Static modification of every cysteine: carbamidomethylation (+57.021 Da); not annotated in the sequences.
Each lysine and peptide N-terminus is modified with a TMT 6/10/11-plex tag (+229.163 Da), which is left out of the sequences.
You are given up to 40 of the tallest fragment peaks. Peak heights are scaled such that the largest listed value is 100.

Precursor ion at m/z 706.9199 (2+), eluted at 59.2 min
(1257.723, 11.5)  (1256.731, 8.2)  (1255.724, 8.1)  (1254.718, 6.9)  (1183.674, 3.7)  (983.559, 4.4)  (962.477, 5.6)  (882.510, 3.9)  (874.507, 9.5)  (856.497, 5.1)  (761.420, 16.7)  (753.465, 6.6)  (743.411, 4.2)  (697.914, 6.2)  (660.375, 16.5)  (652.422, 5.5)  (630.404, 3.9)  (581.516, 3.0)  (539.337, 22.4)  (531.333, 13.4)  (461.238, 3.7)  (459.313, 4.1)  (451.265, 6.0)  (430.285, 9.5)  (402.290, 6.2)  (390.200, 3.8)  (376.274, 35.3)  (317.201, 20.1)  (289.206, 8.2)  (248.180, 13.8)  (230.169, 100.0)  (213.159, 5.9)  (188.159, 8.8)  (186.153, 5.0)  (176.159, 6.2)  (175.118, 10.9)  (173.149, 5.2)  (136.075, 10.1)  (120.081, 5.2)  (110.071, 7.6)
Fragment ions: {"y1 +K": 376.274, "y2 +Y": 539.337, "y3 +I": 652.422, "y4 +T": 753.465, "y5 +E": 882.510, "y6 +T": 983.559, "b1 +S": 317.201, "b2 +L": 430.285, "b3 +T": 531.333, "b4 +E": 660.375, "b5 +T": 761.420, "b6 +I": 874.507, "b5-H2O": 743.411, "b6-H2O": 856.497, "a1": 289.206, "a2": 402.290, "precursor-H2O++": 697.914, "immonium Y": 136.075, "cleaved tag": 230.169}
Best match: SLTETIYK
Probability: 99%
Elemental formula: C59[13C]8H111N11[15N]2O19; Error: -5.4 ppm; Bonds covered: 7 of 7; Neutral mass: 1411.825 Da

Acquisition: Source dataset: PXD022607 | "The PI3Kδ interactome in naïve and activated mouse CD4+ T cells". The biological material was derived from Mus musculus. The sample: material: CD4+ T cell blasts; extract: streptavidin affinity purification; mixed: p110δ-AviTag vs control pull-down, unstimulated vs TCR-stimulated. The enzyme used for digestion was trypsin. Instrument = Q Exactive Plus; fragmentation = HCD.